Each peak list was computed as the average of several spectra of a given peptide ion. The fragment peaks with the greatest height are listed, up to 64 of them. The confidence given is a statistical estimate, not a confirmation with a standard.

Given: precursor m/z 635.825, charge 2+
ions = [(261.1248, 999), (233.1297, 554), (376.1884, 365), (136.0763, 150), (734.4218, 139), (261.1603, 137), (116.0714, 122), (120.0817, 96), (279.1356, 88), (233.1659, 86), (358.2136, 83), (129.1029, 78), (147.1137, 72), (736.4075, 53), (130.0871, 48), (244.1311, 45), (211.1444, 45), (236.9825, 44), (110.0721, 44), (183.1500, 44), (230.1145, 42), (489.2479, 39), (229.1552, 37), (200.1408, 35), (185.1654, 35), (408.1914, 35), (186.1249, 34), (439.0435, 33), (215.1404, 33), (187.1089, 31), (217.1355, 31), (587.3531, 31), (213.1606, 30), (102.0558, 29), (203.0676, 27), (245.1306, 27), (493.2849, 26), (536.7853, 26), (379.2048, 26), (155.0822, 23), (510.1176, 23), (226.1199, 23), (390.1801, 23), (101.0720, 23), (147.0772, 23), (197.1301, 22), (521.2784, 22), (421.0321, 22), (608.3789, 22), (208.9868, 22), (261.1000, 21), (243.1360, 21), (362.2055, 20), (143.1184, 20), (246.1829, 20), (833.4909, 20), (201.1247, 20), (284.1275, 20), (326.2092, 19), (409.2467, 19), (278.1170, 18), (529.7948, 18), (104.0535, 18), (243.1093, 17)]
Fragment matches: 147.11 is y(1), 362.21 is y(4), 736.41 is y(7), 129.10 is y(1)-H2O, 130.09 is y(1)-NH3, 186.12 is y(2)-H2O, 187.11 is y(2)-NH3, 120.08 is imm F, 136.08 is imm Y
ID: SGYNIFNLGTGK
Match confidence: 90%
Mods: none | Matched intensity: 13% | Backbone bonds with an ion: 3 of 11

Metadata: organism=Escherichia coli. Ions fragmented via HCD.